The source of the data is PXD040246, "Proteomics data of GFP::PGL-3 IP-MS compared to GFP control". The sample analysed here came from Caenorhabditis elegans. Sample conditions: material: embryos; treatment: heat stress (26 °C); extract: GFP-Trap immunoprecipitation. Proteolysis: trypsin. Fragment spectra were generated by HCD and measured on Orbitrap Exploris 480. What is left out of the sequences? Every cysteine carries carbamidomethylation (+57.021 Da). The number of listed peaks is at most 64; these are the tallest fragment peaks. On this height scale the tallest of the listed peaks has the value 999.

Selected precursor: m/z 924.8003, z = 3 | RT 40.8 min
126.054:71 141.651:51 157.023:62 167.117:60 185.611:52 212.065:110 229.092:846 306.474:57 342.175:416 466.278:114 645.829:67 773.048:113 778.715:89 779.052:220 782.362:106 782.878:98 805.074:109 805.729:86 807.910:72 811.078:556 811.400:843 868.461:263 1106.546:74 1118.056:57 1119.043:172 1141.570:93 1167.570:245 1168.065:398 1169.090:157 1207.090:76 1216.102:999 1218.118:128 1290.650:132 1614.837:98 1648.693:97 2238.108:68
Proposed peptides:
  NNIPPPSYSSTPNLPSHTPFSAPPPR (very likely)
Modifications: none
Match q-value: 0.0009
Organism: Caenorhabditis elegans
Order not shown by the fragments: P6-T11, P12-L14, P15-T18, P19-A22, P23-R26
What each peak is:
| m/z | ion |
|---|---|
| 212.065 | b2-NH3 |
| 229.092 | b2 |
| 342.175 | b3 |
| 466.278 | y4 |
| 645.829 | y12^2 |
| 807.910 | y15^2 |
| 868.461 | y8 |
| 1119.043 | y21^2 |
| 1167.570 | y22^2 |
| 1168.065 | y22^2+i |
| 1207.090 | y23-H2O^2 |
| 1216.102 | y23^2 |
| 1290.650 | y12 |
| 1614.837 | y15 |